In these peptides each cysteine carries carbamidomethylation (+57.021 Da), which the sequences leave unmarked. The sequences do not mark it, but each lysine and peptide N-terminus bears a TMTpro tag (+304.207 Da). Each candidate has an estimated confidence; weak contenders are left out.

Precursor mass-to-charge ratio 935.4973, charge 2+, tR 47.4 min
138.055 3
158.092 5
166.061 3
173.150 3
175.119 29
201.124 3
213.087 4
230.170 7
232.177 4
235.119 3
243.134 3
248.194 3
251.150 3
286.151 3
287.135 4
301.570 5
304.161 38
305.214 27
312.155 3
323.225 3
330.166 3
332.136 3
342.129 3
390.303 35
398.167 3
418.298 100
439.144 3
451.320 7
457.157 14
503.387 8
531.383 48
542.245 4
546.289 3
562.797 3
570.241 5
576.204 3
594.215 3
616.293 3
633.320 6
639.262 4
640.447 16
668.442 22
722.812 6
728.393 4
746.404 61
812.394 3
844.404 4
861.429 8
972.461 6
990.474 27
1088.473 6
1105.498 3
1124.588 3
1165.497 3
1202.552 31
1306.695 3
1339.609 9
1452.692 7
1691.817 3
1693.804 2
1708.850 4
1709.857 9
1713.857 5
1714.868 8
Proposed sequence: LIHPDEDISLEER [confident]
Elemental formula: C75[13C]7H133N19[15N]2O28 | Calculated monoisotopic mass: 1868.9804 Da | Precursor error: -0.2 ppm | Share of listed intensity explained: 85% | Bonds covered: 11 of 12 | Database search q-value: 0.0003 | Protein: RCG33491, isoform CRA_a (Zfp207, A6HHB3)
Peak assignments: 175.119 = y1 | 304.161 = y2 | 546.289 = y4 | 633.320 = y5 | 746.404 = y6 | 861.429 = y7 | 990.474 = y8 | 1105.498 = y9 | 1202.552 = y10 | 1339.609 = y11 | 1452.692 = y12 | 418.298 = b1 | 531.383 = b2 | 668.442 = b3 | 1124.588 = b7 | 562.797 = b7++ | 158.092 = y1-NH3 | 286.151 = y2-H2O | 287.135 = y2-NH3 | 616.293 = y5-NH3 | 728.393 = y6-H2O | 844.404 = y7-NH3 | 972.461 = y8-H2O | 1088.473 = y9-NH3 | 1306.695 = b9-H2O | 390.303 = a1 | 503.387 = a2 | 640.447 = a3 | 201.124 = int. IS | 213.087 = int. PD | 235.119 = int. HP | 243.134 = int. LE | 251.150 = int. IH | 312.155 = int. SLE-H2O | 330.166 = int. SLE | 342.129 = int. PDE | 457.157 = int. PDED | 570.241 = int. PDEDI | 305.214 = cleaved tag

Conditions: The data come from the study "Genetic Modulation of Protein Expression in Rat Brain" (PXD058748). Origin (species): Rattus norvegicus. Recorded for this sample: material: whole brain. Digest: trypsin. Tandem mass spectra were obtained on Orbitrap Fusion by means of HCD fragmentation.